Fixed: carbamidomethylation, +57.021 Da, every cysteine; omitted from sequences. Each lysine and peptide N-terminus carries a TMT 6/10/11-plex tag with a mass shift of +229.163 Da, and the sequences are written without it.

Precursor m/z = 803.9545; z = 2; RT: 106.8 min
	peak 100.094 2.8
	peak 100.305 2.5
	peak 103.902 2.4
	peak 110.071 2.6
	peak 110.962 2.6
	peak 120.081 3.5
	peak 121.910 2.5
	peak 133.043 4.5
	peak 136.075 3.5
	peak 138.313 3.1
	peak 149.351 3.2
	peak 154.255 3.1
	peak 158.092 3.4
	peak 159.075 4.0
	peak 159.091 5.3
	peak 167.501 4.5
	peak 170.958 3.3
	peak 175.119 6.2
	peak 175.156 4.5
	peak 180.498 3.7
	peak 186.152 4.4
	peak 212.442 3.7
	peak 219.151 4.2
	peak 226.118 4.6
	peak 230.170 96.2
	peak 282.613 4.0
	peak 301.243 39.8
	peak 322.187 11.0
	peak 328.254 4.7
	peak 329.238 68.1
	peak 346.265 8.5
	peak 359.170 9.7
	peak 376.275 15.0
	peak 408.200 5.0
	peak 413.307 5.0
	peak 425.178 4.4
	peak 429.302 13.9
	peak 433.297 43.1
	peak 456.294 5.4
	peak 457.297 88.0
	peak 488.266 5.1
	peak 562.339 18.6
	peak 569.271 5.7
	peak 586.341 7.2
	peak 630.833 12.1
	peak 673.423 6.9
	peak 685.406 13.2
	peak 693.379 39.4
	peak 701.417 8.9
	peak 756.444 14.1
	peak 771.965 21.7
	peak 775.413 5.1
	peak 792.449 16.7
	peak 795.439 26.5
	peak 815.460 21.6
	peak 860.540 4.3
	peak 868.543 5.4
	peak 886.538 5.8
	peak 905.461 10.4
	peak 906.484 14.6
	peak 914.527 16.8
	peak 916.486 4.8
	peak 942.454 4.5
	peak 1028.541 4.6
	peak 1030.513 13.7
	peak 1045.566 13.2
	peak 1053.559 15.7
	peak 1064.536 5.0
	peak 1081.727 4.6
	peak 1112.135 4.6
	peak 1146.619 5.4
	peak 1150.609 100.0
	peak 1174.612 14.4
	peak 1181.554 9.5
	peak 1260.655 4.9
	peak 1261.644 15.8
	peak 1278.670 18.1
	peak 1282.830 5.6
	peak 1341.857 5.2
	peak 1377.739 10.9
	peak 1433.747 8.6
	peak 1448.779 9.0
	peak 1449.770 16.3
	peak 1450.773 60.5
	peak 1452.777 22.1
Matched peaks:
  1150.609 y8
  230.170 intact tag
  457.297 b2
  329.238 b1
  433.297 y2
  301.243 a1
  693.379 y4
  795.439 precursor-NH3++
  815.460 b5
  562.339 y3
  1278.670 y9
  914.527 b6
  792.449 y5
  1261.644 y9-NH3
  1053.559 y7
  376.275 y1
  906.484 y6
  1174.612 b8
  429.302 a2
  1045.566 b7
  630.833 y9-H2O++
  359.170 int(PFN)
  701.417 b4
  673.423 a4
  886.538 a6
  1146.619 a8
  1260.655 y9-H2O
  1028.541 b7-NH3
  226.118 int(QP)
  120.081 imm(F)
Top candidate: VQPFNVMEGK
ID confidence: 99%
Modified residues: only the fixed ones
Elemental formula: C67[13C]8H121N15[15N]2O19S
Calculated monoisotopic mass: 1605.8954 Da
Share of listed intensity explained: 65%
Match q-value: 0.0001
Source protein: Lysosome-associated membrane glycoprotein 2 (LAMP2, A0ABI7VVB5)
Position in protein: 411-420
Stretches of unproven order: none

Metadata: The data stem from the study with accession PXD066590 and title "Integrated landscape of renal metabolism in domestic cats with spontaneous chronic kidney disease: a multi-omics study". Organism of origin: Felis catus. The sample: material: kidney medulla. Peptides were produced with trypsin as the protease. Analysis was carried out on Orbitrap Fusion Lumos.